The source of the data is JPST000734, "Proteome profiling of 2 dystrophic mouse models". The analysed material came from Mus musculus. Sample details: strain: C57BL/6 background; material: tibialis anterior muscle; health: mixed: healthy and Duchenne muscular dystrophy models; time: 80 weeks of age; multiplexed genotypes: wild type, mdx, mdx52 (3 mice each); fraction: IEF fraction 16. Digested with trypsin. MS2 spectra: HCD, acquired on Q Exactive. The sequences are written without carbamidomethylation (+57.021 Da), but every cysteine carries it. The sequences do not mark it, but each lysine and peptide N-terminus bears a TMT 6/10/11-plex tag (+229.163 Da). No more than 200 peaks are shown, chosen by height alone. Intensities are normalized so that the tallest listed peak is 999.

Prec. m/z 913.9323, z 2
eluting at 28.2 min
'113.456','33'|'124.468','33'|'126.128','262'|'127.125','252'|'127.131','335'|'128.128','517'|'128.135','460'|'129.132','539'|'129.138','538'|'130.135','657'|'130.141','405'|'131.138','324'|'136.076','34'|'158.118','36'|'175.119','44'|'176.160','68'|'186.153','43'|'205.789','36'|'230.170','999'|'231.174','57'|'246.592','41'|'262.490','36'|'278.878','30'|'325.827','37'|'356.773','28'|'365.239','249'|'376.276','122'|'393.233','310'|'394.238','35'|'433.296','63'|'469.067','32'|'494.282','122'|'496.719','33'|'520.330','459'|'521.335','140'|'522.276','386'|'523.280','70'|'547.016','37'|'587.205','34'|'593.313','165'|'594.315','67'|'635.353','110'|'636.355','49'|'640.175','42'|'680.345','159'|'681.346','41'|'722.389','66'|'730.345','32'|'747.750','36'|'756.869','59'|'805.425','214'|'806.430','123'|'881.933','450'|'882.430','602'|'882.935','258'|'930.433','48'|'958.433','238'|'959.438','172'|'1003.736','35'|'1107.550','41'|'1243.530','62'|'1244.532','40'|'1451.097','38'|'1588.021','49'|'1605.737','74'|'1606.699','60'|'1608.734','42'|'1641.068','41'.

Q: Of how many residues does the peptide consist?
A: It has 12 residues.

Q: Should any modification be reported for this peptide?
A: Yes. Modification entry: oxidation on M7.

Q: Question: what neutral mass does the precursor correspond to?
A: 1825.850 Da, where the mass equals 2 times (m/z − 1.00728).

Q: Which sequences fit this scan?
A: YEASYDM[Oxidation]SDSGK [firm, 99%]

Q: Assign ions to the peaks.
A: tag reporter 126.128, tag reporter 127.125, tag reporter 127.131, tag reporter 128.128, tag reporter 128.135, tag reporter 129.132, tag reporter 129.138, tag reporter 130.135, tag reporter 130.141, tag reporter 131.138, imm Y 136.076, tag ion 230.170, tag ion 13C 231.174, a1 365.239, y1 376.276, b1 393.233, b1 13C 394.238, y2 433.296, a2 494.282, y3 520.330, y3 13C 521.335, b2 522.276, b2 13C 523.280, b3 593.313, b3 13C 594.315, y4 635.353, y4 13C 636.355, b4 680.345, b4 13C 681.346, y5 722.389, y6-CH4SO 805.425, y6-CH4SO 13C 806.430, precursor-CH4SO^2+ 881.933, precursor-CH4SO^2+ 13C 882.430, precursor-CH4SO^2+ 13C2 882.935, b6 958.433, b6 13C 959.438, b9-CH4SO 1243.530, b9-CH4SO 13C 1244.532

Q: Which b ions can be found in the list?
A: b1, b2, b3, b4 and b6.